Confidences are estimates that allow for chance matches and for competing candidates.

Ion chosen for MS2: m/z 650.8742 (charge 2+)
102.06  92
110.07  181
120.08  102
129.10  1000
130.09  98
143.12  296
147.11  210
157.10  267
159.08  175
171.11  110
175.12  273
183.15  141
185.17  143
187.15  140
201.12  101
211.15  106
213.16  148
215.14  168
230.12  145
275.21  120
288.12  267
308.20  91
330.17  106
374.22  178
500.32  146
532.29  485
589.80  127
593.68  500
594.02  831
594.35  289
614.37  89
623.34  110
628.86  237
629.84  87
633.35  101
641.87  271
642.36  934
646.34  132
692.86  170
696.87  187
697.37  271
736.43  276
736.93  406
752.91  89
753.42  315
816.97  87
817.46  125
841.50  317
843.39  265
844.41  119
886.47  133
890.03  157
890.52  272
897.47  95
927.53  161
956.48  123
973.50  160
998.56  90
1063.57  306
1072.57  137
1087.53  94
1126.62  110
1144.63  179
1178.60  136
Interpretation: RTITQVVEAAGR - 90%
Error: +6.1 ppm
Explained intensity: 17%
Cleavages seen: 4 of 11
Species: Acididesulfobacillus acetoxydans
Neutral mass: 1299.734 Da
Interpreted peaks: 102.06 (immonium E); 175.12 (y1); 374.22 (y4); 641.87 (p-H2O++); 642.36 (p-NH3++); 927.53 (b8); 998.56 (b9); 1126.62 (b11); 1144.63 (y11)
Probably co-isolated: GVTGEITIDPNTHNPQKK [z=3] - 147.11 (y1); 157.10 (b2); 275.21 (y2); 500.32 (y4); 614.37 (y5); 1063.57 (y9); 1178.60 (y10)

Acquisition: Origin (species): Acididesulfobacillus acetoxydans. Recorded for this sample: strain: DSM 29876; material: cells; medium: anoxic basal medium with glycerol and yeast extract; time: mid-exponential phase; treatment: nitrate as electron acceptor (20 mM nitrate). The digest was prepared with trypsin. Spectra were acquired by HCD fragmentation; the instrument was Orbitrap Exploris 480.